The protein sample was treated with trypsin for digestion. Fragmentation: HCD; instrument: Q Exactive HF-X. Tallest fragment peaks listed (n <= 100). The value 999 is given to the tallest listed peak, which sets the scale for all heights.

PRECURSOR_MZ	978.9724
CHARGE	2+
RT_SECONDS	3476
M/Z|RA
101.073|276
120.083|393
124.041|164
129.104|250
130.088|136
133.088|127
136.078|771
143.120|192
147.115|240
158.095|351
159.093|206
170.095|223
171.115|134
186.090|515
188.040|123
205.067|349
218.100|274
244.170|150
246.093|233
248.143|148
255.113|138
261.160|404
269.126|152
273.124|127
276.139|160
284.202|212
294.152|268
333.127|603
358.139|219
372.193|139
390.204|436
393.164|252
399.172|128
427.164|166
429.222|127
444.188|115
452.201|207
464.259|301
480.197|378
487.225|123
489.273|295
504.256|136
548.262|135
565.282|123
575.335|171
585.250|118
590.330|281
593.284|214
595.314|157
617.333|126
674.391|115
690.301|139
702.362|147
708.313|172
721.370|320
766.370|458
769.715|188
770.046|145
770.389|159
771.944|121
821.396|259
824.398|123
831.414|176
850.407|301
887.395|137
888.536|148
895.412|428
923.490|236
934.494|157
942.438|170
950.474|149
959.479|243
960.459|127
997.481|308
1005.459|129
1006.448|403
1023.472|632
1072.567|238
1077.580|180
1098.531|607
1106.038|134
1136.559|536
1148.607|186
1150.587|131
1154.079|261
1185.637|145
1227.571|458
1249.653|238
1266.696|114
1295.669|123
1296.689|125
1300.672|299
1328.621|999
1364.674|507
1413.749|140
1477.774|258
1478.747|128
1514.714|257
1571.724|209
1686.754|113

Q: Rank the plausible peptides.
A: GM(+15.99)QFLDLIQEGNMGLM(+15.99)K
Confidence: very likely

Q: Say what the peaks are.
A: y9 1023.472, b3 333.127, y10 1136.559, y12 1364.674, y7 766.370, y8 895.412, y9-NH3 1006.448, imm(F) 120.083, b4 480.197, b2 205.067, y4 464.259, y12-CH4SO 1300.672, internal FLDL 489.273, imm(Q) 101.073, y2 294.152, b7 821.396, y1-H2O 129.104, y9-CH4SO 959.479, y1 147.115, y10-CH4SO 1072.567, y11 1249.653, b5 593.284, a4 452.201, y8-CH4SO 831.414, b6 708.313, y2-H2O 276.139, b3-CH4SO 269.126, y16 2+ 950.474, y11-CH4SO 1185.637, b6-H2O 690.301, y1-NH3 130.088, y9-H2O 1005.459